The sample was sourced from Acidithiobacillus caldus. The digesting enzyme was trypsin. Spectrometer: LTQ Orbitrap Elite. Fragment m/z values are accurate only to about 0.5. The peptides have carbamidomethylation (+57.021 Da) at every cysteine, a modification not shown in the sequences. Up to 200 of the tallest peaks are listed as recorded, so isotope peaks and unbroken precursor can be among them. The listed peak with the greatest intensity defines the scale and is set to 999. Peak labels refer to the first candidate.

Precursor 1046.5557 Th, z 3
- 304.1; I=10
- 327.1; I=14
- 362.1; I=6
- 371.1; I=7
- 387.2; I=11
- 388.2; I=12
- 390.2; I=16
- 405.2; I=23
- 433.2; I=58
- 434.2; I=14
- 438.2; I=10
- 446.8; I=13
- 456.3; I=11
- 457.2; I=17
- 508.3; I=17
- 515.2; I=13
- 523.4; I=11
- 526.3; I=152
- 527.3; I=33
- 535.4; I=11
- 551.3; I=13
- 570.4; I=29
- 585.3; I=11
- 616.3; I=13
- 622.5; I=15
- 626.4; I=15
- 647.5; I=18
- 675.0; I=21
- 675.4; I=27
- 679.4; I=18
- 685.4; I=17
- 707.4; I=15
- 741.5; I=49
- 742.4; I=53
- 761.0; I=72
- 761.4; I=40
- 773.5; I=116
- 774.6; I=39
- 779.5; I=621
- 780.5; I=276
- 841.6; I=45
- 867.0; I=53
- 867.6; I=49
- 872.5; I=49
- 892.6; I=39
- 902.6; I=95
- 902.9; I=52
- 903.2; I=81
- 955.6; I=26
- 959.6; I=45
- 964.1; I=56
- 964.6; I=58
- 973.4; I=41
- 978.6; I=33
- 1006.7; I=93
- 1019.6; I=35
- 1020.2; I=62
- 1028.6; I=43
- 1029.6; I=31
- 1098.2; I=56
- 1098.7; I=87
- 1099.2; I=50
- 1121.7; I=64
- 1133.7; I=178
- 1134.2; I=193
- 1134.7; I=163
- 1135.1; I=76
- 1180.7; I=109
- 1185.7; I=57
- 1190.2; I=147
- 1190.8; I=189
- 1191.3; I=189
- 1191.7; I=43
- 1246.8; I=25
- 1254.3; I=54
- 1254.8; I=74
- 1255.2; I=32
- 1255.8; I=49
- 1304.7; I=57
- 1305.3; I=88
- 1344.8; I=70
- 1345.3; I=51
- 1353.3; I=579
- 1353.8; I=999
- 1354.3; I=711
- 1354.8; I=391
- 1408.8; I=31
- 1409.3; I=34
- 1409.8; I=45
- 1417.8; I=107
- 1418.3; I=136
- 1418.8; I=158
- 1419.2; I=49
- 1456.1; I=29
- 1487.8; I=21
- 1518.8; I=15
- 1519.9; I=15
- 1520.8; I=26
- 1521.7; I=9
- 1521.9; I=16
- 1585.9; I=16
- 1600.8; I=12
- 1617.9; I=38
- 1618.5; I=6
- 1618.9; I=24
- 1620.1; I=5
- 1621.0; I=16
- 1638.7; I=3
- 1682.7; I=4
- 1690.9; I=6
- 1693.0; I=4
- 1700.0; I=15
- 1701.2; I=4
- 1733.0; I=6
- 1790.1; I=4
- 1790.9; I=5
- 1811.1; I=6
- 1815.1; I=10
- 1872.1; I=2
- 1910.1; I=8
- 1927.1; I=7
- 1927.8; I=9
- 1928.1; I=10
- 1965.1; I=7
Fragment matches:
* 433.2 = b4
* 434.2 = b4 13C
* 526.3 = y6
* 527.3 = y6 13C
* 675.0 = y14 2+
* 741.5 = b7-H2O
* 742.4 = b7-NH3
* 761.0 = y16 2+
* 779.5 = y9
* 780.5 = y9 13C
* 867.0 = y18 2+
* 872.5 = b8
* 892.6 = y10
* 902.6 = y19 2+ or y27 3+
* 1006.7 = y11
* 1098.2 = y22 2+
* 1121.7 = y12
* 1133.7 = y23 2+
* 1190.2 = y24 2+
* 1254.3 = y25 2+
* 1304.7 = y26 2+
* 1353.3 = y27 2+
* 1408.8 = y28-H2O 2+
* 1417.8 = y28 2+
* 1520.8 = y16
* 1521.7 = y16 13C
* 1617.9 = b15
Peptide call: FGVEPTQIADYLALVGDKVDNIPGVPGAGPK
Estimated probability: 99%
Monoisotopic mass: 3136.6445 Da
Matched intensity: 35%
Backbone bonds with an ion: 15 of 30
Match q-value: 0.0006
Protein match: DNA polymerase I (polA, A0A1E7YJU1)
Neutral mass: 3136.645 Da